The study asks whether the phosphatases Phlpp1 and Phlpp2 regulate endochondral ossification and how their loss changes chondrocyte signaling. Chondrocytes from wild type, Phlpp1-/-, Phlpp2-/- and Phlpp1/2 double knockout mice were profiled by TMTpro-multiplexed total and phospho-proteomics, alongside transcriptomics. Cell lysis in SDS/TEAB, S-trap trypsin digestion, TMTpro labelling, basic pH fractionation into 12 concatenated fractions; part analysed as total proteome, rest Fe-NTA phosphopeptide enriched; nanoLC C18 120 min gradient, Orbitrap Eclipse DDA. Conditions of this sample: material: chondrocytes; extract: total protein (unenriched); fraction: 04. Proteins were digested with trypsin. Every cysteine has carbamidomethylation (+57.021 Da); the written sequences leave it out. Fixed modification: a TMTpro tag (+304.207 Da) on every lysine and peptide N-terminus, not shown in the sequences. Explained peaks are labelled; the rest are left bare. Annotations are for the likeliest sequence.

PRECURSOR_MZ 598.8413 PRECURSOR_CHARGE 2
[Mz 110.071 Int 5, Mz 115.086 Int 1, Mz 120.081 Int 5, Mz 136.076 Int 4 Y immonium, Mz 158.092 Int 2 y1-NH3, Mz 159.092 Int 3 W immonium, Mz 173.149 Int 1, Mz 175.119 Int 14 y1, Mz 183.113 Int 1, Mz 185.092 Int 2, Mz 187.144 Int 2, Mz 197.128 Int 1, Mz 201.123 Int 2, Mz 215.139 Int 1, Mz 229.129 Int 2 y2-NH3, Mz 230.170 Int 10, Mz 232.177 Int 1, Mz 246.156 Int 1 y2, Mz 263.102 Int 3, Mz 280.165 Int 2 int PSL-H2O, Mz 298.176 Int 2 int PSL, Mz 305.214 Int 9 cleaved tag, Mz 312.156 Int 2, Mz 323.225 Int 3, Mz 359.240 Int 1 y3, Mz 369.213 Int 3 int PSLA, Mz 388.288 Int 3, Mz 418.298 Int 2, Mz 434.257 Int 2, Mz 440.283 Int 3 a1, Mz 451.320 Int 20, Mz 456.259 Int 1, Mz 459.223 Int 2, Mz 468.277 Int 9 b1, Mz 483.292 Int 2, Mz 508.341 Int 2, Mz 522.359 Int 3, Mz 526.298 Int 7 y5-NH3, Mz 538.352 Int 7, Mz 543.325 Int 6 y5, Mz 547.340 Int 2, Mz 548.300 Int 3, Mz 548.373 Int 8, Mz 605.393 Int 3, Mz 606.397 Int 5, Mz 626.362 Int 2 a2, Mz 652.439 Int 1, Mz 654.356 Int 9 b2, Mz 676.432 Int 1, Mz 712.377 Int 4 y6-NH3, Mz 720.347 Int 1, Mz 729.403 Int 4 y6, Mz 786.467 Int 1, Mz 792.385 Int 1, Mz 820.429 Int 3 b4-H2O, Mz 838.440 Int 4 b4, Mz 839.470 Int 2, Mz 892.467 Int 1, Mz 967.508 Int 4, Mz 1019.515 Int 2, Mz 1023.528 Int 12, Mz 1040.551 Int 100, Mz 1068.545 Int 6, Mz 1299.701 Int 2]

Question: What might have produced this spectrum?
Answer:
- YWPSLAR, near certain, 98%

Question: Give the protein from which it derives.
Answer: Nuclear pore complex protein Nup133 (Nup133, Q8R0G9), residues 185 to 191.